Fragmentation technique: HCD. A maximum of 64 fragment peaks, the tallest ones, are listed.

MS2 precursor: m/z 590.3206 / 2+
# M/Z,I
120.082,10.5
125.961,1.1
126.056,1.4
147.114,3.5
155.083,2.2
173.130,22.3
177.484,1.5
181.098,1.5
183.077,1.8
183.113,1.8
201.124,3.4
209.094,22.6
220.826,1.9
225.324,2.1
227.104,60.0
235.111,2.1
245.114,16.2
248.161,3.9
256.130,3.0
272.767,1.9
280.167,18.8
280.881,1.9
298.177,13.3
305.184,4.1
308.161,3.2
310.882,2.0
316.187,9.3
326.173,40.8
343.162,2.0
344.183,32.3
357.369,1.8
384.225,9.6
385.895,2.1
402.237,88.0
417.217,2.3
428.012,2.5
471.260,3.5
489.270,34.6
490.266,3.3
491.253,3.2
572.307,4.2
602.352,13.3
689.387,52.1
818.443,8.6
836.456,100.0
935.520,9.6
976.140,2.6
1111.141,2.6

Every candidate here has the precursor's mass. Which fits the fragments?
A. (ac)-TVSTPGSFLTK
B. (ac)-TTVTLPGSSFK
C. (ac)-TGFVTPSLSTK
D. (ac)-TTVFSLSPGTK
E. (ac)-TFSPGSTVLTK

Final answer: D, (ac)-TTVFSLSPGTK. Series b and y, matched ions: 3 for A, 5 for B, 2 for C, 12 for D and 2 for E.

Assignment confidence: 99%
Peaks accounted for:
| m/z | ion |
|---|---|
| 147.114 | y1 |
| 248.161 | y2 |
| 305.184 | y3 |
| 402.237 | y4 |
| 489.270 | y5 |
| 602.352 | y6 |
| 689.387 | y7 |
| 836.456 | y8 |
| 935.520 | y9 |
| 245.114 | b2 |
| 344.183 | b3 |
| 491.253 | b4 |
| 384.225 | y4-H2O |
| 471.260 | y5-H2O |
| 818.443 | y8-H2O |
| 227.104 | b2-H2O |
| 326.173 | b3-H2O |
| 316.187 | a3 |
| 155.083 | internal PG |
| 173.130 | internal TV-CO |
| 183.113 | internal TV-H2O |
| 201.124 | internal TV |
| 235.111 | internal FS |
| 256.130 | internal PGT |
| 280.167 | internal LSP-H2O |
| 298.177 | internal LSP |
| 343.162 | internal SPGT |
| 120.082 | F immonium |